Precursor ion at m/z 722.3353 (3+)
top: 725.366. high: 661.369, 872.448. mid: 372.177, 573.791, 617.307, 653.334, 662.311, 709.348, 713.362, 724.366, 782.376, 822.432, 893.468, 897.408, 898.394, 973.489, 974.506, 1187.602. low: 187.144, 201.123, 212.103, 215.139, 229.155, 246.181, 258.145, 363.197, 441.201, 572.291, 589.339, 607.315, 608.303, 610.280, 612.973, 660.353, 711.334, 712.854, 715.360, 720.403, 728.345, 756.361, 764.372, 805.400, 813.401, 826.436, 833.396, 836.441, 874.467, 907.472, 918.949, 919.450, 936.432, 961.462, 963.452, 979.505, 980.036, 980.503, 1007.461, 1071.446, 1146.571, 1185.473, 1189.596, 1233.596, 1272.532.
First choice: QAHLC(cam)VLASNC(pam)DEPM(ox)YVK
Certainty: 0.85
Other possibilities: anything else 0.15
Modifications: carbamidomethylation on C5, propionamide on C11 and oxidation on M15 | Molecular formula: C91H145N25O30S3 | Calculated mass: 2163.9751 Da | Precursor mass error: +4.1 ppm | Explained intensity: 19% | Bonds covered: 10 of 17 | Species: Homo sapiens | Precursor neutral mass: 2163.984 Da | Order not fixed by the main ion series: Q1-C5, P14-Y16, V17-K18
Marked peaks:
653.334 → y5
709.348 → b6
897.408 → y7
782.376 → y6
822.432 → b7
893.468 → b8
589.339 → y5-CH4SO
229.155 → y2-NH3
805.400 → b7-NH3
610.280 → b5
764.372 → y6-H2O
1071.446 → y8
980.503 → b9
1272.532 → y10
246.181 → y2

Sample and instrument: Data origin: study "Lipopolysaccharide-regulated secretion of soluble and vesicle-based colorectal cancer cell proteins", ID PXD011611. Biological source: Homo sapiens. Six colorectal cancer cell lines were exposed to lipopolysaccharide or left untreated to mimic perioperative bacterial product exposure. Their secretomes were split into soluble and extracellular vesicle fractions and profiled by label-free proteomics. Conditioned medium collected after 18 h ± LPS, concentrated, ultracentrifuged into EV pellet and soluble fraction; SDS-PAGE, lanes cut in 3 slices, in-gel trypsin digestion; nanoLC C18 60 min gradient, Q Exactive top-10 HCD DDA. Recorded for this sample: health: colorectal cancer. Proteins were cut into peptides with trypsin. Instrument and fragmentation method: Q Exactive, HCD.